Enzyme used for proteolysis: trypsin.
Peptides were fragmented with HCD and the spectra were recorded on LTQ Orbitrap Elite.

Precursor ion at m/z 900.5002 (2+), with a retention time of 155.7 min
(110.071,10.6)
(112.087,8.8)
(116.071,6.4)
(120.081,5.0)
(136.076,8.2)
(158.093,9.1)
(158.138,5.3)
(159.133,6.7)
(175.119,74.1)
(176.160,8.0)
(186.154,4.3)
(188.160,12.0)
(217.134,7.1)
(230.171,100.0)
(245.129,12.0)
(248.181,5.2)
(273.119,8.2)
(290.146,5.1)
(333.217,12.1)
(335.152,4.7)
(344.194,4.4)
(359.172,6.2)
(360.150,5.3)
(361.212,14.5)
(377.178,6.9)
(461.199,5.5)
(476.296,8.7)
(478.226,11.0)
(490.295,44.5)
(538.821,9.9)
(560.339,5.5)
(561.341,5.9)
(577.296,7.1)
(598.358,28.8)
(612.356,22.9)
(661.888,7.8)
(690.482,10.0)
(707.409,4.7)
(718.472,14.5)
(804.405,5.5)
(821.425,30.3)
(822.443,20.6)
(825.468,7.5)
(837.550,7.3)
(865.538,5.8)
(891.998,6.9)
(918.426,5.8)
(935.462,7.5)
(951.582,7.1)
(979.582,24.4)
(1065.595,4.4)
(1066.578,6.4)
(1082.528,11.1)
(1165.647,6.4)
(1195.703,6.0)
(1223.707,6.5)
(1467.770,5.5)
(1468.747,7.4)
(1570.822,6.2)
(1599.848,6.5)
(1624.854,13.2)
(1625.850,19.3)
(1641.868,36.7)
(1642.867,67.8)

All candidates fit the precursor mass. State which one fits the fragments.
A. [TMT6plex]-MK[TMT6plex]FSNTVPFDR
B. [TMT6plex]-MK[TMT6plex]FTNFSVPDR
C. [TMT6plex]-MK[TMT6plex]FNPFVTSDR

[TMT6plex]-MK[TMT6plex]FNPFVTSDR, option C.

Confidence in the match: confident, 99%
Matched peaks: {"y1": 175.119, "y2": 290.146, "y3": 377.178, "y4": 478.226, "y5": 577.296, "y7": 821.425, "y8": 935.462, "y9": 1082.528, "b1": 361.212, "b2": 718.472, "b3": 865.538, "b4": 979.582, "b5(2+)": 538.821, "b6": 1223.707, "b6(2+)": 612.356, "b7(2+)": 661.888, "y1-NH3": 158.093, "y2-NH3": 273.119, "y3-H2O": 359.172, "y3-NH3": 360.150, "y4-NH3": 461.199, "y8-NH3": 918.426, "a1": 333.217, "a2": 690.482, "a3": 837.550, "a4": 951.582, "a6": 1195.703, "internal PF-CO": 217.134, "internal PF": 245.129, "immonium R-NH3": 112.087, "immonium F": 120.081, "whole tag": 230.171}